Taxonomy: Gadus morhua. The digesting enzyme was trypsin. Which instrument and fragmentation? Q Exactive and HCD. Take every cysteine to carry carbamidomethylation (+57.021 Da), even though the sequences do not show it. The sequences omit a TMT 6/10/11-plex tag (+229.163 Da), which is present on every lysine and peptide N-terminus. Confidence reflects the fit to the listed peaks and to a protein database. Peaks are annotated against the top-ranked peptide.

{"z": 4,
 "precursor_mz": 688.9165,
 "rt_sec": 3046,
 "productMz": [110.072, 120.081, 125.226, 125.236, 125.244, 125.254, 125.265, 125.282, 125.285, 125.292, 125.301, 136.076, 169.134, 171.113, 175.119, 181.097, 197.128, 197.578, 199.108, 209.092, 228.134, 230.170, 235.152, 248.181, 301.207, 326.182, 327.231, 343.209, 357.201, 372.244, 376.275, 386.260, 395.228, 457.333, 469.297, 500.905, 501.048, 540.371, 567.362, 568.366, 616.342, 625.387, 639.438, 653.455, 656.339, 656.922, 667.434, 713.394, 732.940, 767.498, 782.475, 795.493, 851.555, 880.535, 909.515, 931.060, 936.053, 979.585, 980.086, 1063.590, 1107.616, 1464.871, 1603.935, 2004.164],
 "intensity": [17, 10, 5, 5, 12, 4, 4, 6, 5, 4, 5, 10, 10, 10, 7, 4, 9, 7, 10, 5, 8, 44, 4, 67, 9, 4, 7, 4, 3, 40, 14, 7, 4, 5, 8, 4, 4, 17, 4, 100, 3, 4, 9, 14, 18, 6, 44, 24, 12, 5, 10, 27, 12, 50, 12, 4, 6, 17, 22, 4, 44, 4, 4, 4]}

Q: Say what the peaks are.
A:
175.12  y1
343.21  y3
616.34  y6
713.39  y7
357.20  y7(2+)
909.52  y9
1107.62  y11
1464.87  y12
732.94  y12(2+)
782.48  y13(2+)
880.54  y15(2+)
931.06  y16(2+)
979.59  y17(2+)
301.21  b1
372.24  b2
469.30  b3
568.37  b4
667.43  b5
795.49  b6
326.18  y3-NH3
540.37  a4
639.44  a5
767.50  a6
169.13  internal-PV-CO
171.11  internal-PT-CO
181.10  internal-PT-H2O
197.13  internal-PV
199.11  internal-PT
228.13  internal-VQ
395.23  internal-PTPV
457.33  internal-VK
653.46  internal-PVVK
851.56  internal-PTPVVK
230.17  whole tag
980.09  y17(2+) iso1

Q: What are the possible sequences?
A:
  AAPVVQPTPVVKPTPVPTATPAR, 99%

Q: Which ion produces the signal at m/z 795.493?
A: The peak at m/z 795.493 is b6: the first 6 residues (AAPVVQ), charge 1+.